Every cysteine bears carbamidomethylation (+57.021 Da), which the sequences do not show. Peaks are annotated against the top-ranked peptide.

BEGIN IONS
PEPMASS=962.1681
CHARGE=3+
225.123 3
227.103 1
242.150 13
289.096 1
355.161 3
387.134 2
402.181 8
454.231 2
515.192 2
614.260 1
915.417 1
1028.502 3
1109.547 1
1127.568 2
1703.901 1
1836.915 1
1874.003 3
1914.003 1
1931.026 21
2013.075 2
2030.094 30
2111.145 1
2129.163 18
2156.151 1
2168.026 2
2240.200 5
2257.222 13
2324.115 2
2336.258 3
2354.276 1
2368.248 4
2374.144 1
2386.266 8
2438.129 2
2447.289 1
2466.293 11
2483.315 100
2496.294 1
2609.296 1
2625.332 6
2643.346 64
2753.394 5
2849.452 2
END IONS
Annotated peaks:
1703.90 → y14
1874.00 → y16 +GI
1931.03 → y17 +G
2030.09 → y18 +V
2129.16 → y19 +V
2257.22 → y20 +Q
2386.27 → y21 +E
2483.32 → y22 +P
2643.35 → y23 +C
242.15 → b2 +IQ
402.18 → b3 +C
1914.00 → y17-NH3
2013.08 → y18-NH3
2111.15 → y19-H2O
2240.20 → y20-NH3
2368.25 → y21-H2O
2466.29 → y22-NH3
2625.33 → y23-H2O
2753.39 → y24-H2O
225.12 → b2-NH3
227.10 → internal-PE
289.10 → internal-QC
355.16 → internal-PEQ
387.13 → internal-CPE
454.23 → internal-PEQV
515.19 → internal-QCPE
Proposed sequence: IQCPEQVVGGIYGVLNRKRGHVFEE
Estimated confidence: 90%
Other candidates: none
Modified residues: only the fixed ones | Calculated monoisotopic mass: 2883.4814 Da | Precursor mass error: +0.4 ppm | Intensity explained: 92% | Backbone bonds with an ion: 9 of 24 | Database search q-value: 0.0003 | Species: Homo sapiens | Neutral mass: 2883.482 Da | Order not shown by the fragments: I1-Q2, G10-I11, Y12-E25

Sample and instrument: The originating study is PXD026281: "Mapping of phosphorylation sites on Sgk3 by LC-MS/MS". Organism of origin: Homo sapiens. Sample details: strain: HEK 293T cells (expression host); material: purified recombinant Sgk3 protein; extract: GluC digest. Proteins were subjected to digestion with Glu-C. Analysis was carried out on Q Exactive. Multiply charged fragments may be listed at their singly charged m/z, since the data were charge-deconvoluted.